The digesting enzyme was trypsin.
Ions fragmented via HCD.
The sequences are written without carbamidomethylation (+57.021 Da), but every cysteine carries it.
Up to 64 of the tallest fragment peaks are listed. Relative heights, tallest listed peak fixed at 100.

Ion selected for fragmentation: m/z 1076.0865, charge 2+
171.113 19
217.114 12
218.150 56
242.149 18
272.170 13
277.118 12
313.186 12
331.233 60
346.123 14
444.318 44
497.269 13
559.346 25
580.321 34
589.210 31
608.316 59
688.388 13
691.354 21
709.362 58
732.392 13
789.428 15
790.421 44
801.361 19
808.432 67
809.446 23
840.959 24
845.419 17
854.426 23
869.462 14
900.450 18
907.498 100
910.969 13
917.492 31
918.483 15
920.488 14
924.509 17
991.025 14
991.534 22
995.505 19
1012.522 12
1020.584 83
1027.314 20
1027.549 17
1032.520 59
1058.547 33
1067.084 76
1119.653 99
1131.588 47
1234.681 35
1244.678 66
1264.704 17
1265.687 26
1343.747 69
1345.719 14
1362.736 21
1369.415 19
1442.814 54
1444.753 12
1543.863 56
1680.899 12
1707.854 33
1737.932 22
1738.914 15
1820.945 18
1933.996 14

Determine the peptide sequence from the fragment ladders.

Precursor at m/z 1076.0865 and 2+, hence neutral mass 2150.158 Da.

y ladder from the C-terminus, baseline water + proton = 19.018:
y2 218.150: +199.132 = a gap that may be A + K (this step gives no order)
y3 331.233: +113.083 = L/I
y4 444.318: +113.085 = L/I
y5 559.346: +115.028 = D
y6 688.388: +129.042 = E
y7 789.428: +101.040 = T
y8 917.492: +128.064 = Q
y9 1032.520: +115.028 = D
y10 1131.588: +99.068 = V
y11 1244.678: +113.090 = L/I
y12 1343.747: +99.069 = V
y13 1442.814: +99.067 = V
y14 1543.863: +101.049 = T
y16 1737.932: +194.069 = a gap that may be G + H (this step gives no order)
The whole peptide (MH+) lies 413.23 above the last y ion, matching unidentified residues

The b ladder begins at 1.007 (a proton) and is read from the N-terminus:
b2 171.113: +170.106 = a gap that may be A + V, or G + L/I (this step gives no order)
b3 242.149: +71.036 = A
b4 313.186: +71.037 = A
b 608.316: +295.130 = unidentified residues
b 709.362: +101.046 = T
b 808.432: +99.070 = V
b 907.498: +99.066 = V
b 1020.584: +113.086 = L/I
b 1119.653: +99.069 = V
b 1234.681: +115.028 = D
b 1362.736: +128.055 = Q
b 1707.854: +345.118 = unidentified residues
b 1820.945: +113.091 = L/I
The gap from the last b ion to the whole peptide (MH+, less water) is 312.21, which corresponds to perhaps R + R

Between the cleavages of b 313.186 and y 1737.932, by the precursor mass: 101.05 = T

So far the sequence reads {170.106}AAT{194.069}TVVLVDQTEDLL{199.132}, with masses in place of the unread parts. L stands for leucine or isoleucine, which have the same mass.

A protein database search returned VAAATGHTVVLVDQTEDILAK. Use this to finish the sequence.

The gap of 170.106 is VA, calculated 170.106.
The gap of 194.069 is GH, calculated 194.080.
The gap of 199.132 is AK, calculated 199.132.
Its calculated mass is 2150.158 Da, and the precursor gives 2150.158.

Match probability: 0.99
Fragment matches:
- 171.113: b(2)
- 218.150: y(2)
- 242.149: b(3)
- 313.186: b(4)
- 331.233: y(3)
- 346.123: internal-TED
- 444.318: y(4)
- 559.346: y(5)
- 580.321: a(7)
- 608.316: b(7)
- 688.388: y(6)
- 691.354: b(8)-H2O
- 709.362: b(8)
- 732.392: b(15)++
- 789.428: y(7)
- 790.421: b(9)-H2O
- 808.432: b(9)
- 840.959: y(15)++
- 845.419: b(17)-H2O++
- 854.426: b(17)++
- 869.462: y(16)++
- 907.498: b(10)
- 910.969: b(18)++
- 917.492: y(8)
- 991.025: y(19)++
- 991.534: y(19)++ M+1
- 1020.584: b(11)
- 1032.520: y(9)
- 1067.084: precursor-H2O++
- 1119.653: b(12)
- 1131.588: y(10)
- 1234.681: b(13)
- 1244.678: y(11)
- 1343.747: y(12)
- 1345.719: b(14)-NH3
- 1362.736: b(14)
- 1442.814: y(13)
- 1543.863: y(14)
- 1680.899: y(15)
- 1707.854: b(17)
- 1737.932: y(16)
- 1820.945: b(18)
- 1933.996: b(19)